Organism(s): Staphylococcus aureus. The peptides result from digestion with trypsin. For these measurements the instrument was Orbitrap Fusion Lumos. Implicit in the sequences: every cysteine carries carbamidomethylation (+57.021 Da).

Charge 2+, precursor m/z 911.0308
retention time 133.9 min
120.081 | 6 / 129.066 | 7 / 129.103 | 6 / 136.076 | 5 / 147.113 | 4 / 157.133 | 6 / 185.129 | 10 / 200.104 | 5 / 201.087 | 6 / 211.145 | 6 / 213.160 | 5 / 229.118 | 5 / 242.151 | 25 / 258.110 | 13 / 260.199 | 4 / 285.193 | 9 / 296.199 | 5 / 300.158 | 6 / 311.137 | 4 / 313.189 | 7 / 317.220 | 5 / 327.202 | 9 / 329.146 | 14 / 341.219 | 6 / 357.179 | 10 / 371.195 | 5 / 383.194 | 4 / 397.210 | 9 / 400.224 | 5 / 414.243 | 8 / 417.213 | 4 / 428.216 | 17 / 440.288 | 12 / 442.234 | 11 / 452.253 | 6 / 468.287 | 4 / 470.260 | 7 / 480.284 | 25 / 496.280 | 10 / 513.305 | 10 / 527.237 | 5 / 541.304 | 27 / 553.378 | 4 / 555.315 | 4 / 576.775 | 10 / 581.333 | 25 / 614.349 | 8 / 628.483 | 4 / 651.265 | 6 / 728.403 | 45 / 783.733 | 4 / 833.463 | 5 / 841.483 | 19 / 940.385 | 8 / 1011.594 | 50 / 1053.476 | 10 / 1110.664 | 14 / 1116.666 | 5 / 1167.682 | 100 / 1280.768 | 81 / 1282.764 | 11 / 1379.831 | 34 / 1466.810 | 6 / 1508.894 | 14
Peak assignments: 147.113: y1 +K, 260.199: y2 +L, 317.220: y3 +G, 480.284: y4 +Y, 581.333: y5 +T, 728.403: y6 +F, 841.483: y7 +I, 1011.594: y9 +VA, 1110.664: y10 +V, 1167.682: y11 +G, 1280.768: y12 +L, 1379.831: y13 +V, 1508.894: y14 +E, 185.129: b2 +LA, 242.151: b3 +G, 313.189: b4 +A, 442.234: b5 +E, 541.304: b6 +V, 129.103: y1-H2O, 157.133: a2, 285.193: a4, 513.305: a6, 129.066: internal-AG, 200.104: internal-AGA, 201.087: internal-AE, 213.160: internal-VL, 229.118: internal-EV, 258.110: internal-GAE, 300.158: internal-AEV, 327.202: internal-GVVA, 329.146: internal-AGAE, 357.179: internal-GAEV, 120.081: imm F, 136.076: imm Y
Leading candidate: LAGAEVLGVVAIFTYGLK
Confidence in the match: 99%
Precursor mass error: +1.2 ppm | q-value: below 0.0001 | Measured neutral mass: 1820.047 Da | Order not fixed by the main ion series: L1-A2, V10-A11